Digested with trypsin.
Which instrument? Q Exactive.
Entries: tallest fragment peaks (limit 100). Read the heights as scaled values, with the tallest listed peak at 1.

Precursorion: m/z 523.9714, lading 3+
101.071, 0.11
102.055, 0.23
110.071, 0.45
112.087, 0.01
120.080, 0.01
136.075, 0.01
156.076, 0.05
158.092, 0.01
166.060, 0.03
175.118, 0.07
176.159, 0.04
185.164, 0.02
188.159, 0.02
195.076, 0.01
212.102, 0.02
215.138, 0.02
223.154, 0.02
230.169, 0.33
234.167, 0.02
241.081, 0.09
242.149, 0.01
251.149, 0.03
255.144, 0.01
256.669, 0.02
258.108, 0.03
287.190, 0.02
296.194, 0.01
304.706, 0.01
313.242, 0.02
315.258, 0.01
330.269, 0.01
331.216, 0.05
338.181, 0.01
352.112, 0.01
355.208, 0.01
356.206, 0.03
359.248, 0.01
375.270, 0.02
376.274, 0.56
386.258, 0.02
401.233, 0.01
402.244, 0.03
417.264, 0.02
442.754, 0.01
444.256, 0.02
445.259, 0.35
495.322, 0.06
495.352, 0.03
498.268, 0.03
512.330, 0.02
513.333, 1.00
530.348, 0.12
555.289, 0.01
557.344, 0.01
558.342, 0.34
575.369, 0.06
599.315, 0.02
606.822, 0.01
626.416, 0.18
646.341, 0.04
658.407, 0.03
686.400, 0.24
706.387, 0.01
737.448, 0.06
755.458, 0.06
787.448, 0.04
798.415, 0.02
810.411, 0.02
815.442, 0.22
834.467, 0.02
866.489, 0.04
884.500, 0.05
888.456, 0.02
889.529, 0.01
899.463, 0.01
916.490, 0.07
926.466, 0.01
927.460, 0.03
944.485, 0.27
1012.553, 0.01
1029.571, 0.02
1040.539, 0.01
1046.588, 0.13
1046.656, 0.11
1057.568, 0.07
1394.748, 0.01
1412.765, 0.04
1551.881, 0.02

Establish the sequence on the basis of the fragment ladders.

The precursor's neutral mass is 1568.892 Da, given m/z 523.9714 and charge 3+.

y series from the C-terminal end, starting value H2O + H+ (19.018):
y1 376.274: +357.256 = K(+229.16)
y2 513.333: +137.059 = H
y3 626.416: +113.083 = L/I
y4 755.458: +129.042 = E
y5 884.500: +129.042 = E
y6 1012.553: +128.053 = Q
Interval from the last y ion to the full peptide (MH+): 557.35 = a gap, not read here

b series, N-terminal end first, starting from the mass of a proton (1.007):
b1 331.216: +330.209 = T with the terminal +229.16
b2 445.259: +114.043 = N
b3 558.342: +113.083 = L/I
b4 686.400: +128.058 = Q
b5 815.442: +129.042 = E
b6 944.485: +129.043 = E
b7 1057.568: +113.083 = L/I
Gap from the last b ion to MH+ - H2O: 494.32 = tentatively H + K(+229.16), order unknown

(tmt)-TNLQEELHK(tmt) matches; calculated mass 1568.893 Da. These steps cannot tell L from I.

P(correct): 99%
Peak assignments:
  513.333 y2
  376.274 y1
  110.071 imm. H
  445.259 b2
  558.342 b3
  230.169 tag ion
  944.485 b6
  686.400 b4
  102.055 imm. E
  815.442 b5
  626.416 y3
  530.348 a3
  101.071 imm. Q
  916.490 a6
  1057.568 b7
  755.458 y4
  737.448 y4-H2O
  495.322 y2-H2O
  331.216 b1
  884.500 y5
  787.448 a5
  866.489 y5-H2O
  658.407 a4
  251.149 LH internal
  927.460 b6-NH3
  258.108 QE internal
  498.268 y6-NH3++
  798.415 b5-NH3
  1029.571 a7
  417.264 a2
  223.154 LH-CO internal
  242.149 LQ internal
  359.248 y1-NH3
  1040.539 b7-NH3
  926.466 b6-H2O
  1012.553 y6
  442.754 y5++